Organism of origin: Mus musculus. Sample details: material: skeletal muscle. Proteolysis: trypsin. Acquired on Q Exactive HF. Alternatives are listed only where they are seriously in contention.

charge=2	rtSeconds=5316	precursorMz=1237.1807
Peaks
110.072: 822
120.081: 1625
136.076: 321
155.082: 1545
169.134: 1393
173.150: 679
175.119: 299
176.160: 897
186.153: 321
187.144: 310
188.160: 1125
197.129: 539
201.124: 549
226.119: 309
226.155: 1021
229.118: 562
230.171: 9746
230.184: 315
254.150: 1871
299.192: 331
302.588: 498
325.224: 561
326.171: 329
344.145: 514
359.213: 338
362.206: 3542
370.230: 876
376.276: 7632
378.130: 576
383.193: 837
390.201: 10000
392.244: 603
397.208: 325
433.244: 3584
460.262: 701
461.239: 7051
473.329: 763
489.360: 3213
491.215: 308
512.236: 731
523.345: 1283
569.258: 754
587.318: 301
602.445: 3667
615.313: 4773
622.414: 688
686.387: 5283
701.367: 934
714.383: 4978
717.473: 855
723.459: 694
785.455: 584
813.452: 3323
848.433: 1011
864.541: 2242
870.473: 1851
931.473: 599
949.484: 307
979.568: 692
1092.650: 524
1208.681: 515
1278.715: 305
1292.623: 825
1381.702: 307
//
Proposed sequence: [TMT6plex]-C[Carbamidomethyl]APGVVGPVEADIDFDIIK[TMT6plex]
Match confidence: 0.99
Modified residues: a TMT 6/10/11-plex tag on the N-terminus, carbamidomethylation on C1 and a TMT 6/10/11-plex tag on K19 | Theoretical neutral mass: 2472.3340 Da | Precursor error: +5.2 ppm | Intensity explained: 82% | Cleavages seen: 14 of 18 | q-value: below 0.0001 | Protein: Filamin-C (Flnc, Q8VHX6) | Protein's organism: Mus musculus | Order taken from the database: P3-G4, P8-E10, A11-D12
Peak labels:
m/z 376.276: y1
m/z 489.360: y2
m/z 602.445: y3
m/z 717.473: y4
m/z 864.541: y5
m/z 979.568: y6
m/z 1092.650: y7
m/z 1278.715: y9
m/z 390.201: b1
m/z 461.239: b2
m/z 615.313: b4
m/z 714.383: b5
m/z 813.452: b6
m/z 870.473: b7
m/z 1381.702: b12
m/z 362.206: a1
m/z 433.244: a2
m/z 587.318: a4
m/z 686.387: a5
m/z 785.455: a6
m/z 155.082: internal-PG
m/z 169.134: internal-PV-CO
m/z 197.129: internal-PV
m/z 201.124: internal-VE-CO
m/z 226.119: internal-APG
m/z 229.118: internal-VE
m/z 254.150: internal-PGV
m/z 326.171: internal-PVE
m/z 344.145: internal-DID
m/z 378.130: internal-DFD
m/z 383.193: internal-GPVE
m/z 397.208: internal-PVEA
m/z 491.215: internal-DIDF
m/z 512.236: internal-PVEAD
m/z 120.081: F immonium
m/z 230.171: intact tag